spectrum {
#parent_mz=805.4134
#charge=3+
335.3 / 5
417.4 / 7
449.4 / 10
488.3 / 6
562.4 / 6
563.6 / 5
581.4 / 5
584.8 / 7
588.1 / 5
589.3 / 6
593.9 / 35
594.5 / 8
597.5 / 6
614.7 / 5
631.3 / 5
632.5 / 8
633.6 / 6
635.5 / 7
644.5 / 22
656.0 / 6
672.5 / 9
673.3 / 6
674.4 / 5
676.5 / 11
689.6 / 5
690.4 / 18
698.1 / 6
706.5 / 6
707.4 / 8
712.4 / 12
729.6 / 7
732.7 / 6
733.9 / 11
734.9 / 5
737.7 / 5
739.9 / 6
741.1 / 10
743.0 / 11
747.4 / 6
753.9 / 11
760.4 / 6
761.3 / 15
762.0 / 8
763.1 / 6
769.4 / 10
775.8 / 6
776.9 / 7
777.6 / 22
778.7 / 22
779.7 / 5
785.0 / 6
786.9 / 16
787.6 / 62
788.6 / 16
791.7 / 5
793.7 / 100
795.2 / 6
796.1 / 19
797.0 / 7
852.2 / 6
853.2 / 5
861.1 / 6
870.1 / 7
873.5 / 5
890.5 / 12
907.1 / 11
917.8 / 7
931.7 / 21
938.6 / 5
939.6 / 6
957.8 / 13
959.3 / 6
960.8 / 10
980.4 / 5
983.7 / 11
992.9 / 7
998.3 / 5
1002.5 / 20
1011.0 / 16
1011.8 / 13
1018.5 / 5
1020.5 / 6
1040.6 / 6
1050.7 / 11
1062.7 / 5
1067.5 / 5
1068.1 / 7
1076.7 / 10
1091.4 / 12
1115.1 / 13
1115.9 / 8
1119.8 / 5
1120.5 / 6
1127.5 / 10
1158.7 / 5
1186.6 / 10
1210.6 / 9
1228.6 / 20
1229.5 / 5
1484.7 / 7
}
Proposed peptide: VYLTSNTNSFTPAQITNLNTSK
Conf.: firm, 99%
Molecular formula: C105H168N28O37
Calculated mass: 2413.2125 Da
Precursor error: +2.4 ppm
Explained intensity: 26%
Bond coverage: 12 of 21
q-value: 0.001
Source protein: DUF4465 domain-containing protein (BT_1491, Q8A7N3)
Residues: 112-133
Organism: Bacteroides thetaiotaomicron
Order not fixed by the main ion series: V1-Y2, L3-S9, P12-A13, S21-K22
Explained peaks:
mz,ion
593.9,y(11)(2+)
644.5,y(12)(2+)
777.6,y(7)
1228.6,b(11)
1011.0,y(19)-H2O(2+)
761.3,y(14)(2+) or b(7)-H2O
1091.4,b(20)(2+)
890.5,y(8)
676.5,y(6)
753.9,b(14)-H2O(2+)
983.7,b(18)(2+)
449.4,y(4)
1076.7,y(20)(2+)
1186.6,y(11)
1127.5,b(10)
1210.6,b(11)-H2O
1040.6,b(19)(2+)
562.4,y(5)
873.5,y(8)-NH3
1229.5,b(11) M+1
1018.5,y(9)
980.4,b(9)
335.3,y(3)

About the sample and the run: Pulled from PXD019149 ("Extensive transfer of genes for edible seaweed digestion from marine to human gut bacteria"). The sample analysed here came from Bacteroides thetaiotaomicron. Recorded for this sample: strain: 3731. The digestion used trypsin. Instrument for these spectra: LTQ Orbitrap Classic. Fragments were measured at unit resolution, so match them within 0.5 m/z.